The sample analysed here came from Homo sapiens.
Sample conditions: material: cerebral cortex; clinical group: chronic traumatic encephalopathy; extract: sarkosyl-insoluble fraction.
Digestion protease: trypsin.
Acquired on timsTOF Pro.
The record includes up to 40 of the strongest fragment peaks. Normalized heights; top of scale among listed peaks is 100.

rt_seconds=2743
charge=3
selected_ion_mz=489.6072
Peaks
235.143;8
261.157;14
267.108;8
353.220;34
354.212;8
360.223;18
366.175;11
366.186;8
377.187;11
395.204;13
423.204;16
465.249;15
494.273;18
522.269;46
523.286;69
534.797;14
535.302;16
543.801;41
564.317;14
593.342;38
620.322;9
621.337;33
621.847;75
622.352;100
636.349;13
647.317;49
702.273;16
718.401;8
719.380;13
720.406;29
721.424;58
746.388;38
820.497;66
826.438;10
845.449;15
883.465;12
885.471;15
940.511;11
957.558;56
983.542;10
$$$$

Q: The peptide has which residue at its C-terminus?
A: Lysine, K.

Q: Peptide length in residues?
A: The peptide has 13 residues.

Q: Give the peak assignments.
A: y_2+ (261.157) | y_3+ (360.223) | y_4+ (523.286) | y_5+ (622.352) | y_6+ (721.424) | y_7+ (820.497) | y_8+ (957.558) | y_9++ (543.801) | y_10++ (593.342) | y_11++ (621.847) | b_6+ (647.317) | b_7+ (746.388) | b_8+ (845.449) | y_8-NH3+ (940.511) | y_9-H2O++ (534.797) | internal-EH (267.108) | internal-VEH (366.175) | internal-VEHV (465.249) | y_9-H2O++ M+1 (535.302)

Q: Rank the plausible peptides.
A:
#1 [Gln->pyro-Glu]-QIGVEHVVVYVNK [99%]

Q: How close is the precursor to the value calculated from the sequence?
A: Theoretical m/z 489.6049; mass error +4.7 ppm.

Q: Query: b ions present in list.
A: b6, b7 and b8.